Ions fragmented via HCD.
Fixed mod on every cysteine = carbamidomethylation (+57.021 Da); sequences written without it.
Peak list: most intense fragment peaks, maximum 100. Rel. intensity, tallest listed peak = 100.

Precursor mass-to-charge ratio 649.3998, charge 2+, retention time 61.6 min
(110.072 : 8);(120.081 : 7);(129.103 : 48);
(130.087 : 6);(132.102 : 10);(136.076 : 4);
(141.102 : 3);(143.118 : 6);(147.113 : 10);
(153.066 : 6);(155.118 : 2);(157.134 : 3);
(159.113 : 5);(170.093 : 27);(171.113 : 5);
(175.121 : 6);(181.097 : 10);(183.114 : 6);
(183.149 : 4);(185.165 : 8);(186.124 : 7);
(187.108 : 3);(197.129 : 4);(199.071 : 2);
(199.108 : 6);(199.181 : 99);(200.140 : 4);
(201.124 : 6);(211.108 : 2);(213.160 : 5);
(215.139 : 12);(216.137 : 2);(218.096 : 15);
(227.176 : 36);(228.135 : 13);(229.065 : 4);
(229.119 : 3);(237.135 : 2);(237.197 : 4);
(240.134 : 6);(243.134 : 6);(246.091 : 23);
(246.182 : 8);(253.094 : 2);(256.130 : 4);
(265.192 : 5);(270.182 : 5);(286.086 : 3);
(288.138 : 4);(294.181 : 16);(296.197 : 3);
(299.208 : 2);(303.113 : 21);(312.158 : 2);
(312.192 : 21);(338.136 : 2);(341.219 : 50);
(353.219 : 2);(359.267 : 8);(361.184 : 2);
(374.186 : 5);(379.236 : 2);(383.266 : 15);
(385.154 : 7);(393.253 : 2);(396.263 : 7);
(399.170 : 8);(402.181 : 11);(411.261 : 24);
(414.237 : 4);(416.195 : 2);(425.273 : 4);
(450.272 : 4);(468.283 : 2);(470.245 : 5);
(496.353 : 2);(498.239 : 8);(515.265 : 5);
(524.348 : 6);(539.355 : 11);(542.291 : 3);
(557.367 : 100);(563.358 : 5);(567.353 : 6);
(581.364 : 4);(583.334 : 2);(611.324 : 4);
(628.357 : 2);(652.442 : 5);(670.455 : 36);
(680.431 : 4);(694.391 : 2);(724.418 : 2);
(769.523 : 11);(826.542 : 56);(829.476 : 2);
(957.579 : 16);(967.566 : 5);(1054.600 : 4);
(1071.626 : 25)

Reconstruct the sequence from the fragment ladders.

The neutral mass calculated from the precursor m/z 649.3998 and charge 2+ is 1296.785 Da.

Start at 19.018 (water plus a proton) and follow the y series from the C-terminus:
y1 147.113: +128.095 = K
y2 246.182: +99.069 = V
y3 359.267: +113.085 = L/I
y5 557.367: +198.100 = a gap that may be P + T (this step gives no order)
y6 670.455: +113.088 = L/I
y7 769.523: +99.068 = V
y8 826.542: +57.019 = G
y9 957.579: +131.037 = M
y10 1071.626: +114.047 = N
From the final y ion to the full peptide (MH+): 226.17 = a mass that would fit L/I + L/I

Start at 1.007 (a proton) and follow the b series from the N-terminus:
b2 227.176: +226.169 = a mass that would fit L/I + L/I
b3 341.219: +114.043 = N
b? 628.357: +287.138 = a gap that may be M + R, or T + W (this step gives no order)

Sequence with mass gaps: [226.169 Da]NMGVL[198.100 Da]LVK. Each L may be isoleucine.

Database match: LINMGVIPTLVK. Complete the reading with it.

226.169: LI, 226.168 by calculation
198.100: PT, 198.100 by calculation
The whole peptide comes to 1296.784 Da, against 1296.785 measured.

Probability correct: 0.99
Fragment matches: y1-H2O at 129.103, y1-NH3 at 130.087, y1 at 147.113, internal PT-CO at 171.113, internal PT-H2O at 181.097, internal VI-CO at 185.165, internal TL-H2O at 197.129, internal PT at 199.108, a2 at 199.181, internal IN-CO at 200.140, internal VI at 213.160, internal TL at 215.139, internal NM-CO at 218.096, b2 at 227.176, internal IN at 228.135, internal NM at 246.091, y2 at 246.182, internal GVI at 270.182, internal MGV at 288.138, internal IPT-H2O at 294.181, internal NMG at 303.113, internal IPT at 312.192, b3 at 341.219, y3 at 359.267, internal NMGV at 402.181, internal VIPT at 411.261, internal INMG at 416.195, y5-H2O at 539.355, y5 at 557.367, b6-NH3 at 611.324, b6 at 628.357, y6-H2O at 652.442, y6 at 670.455, y7 at 769.523, y8 at 826.542, y9 at 957.579, y10-NH3 at 1054.600, y10 at 1071.626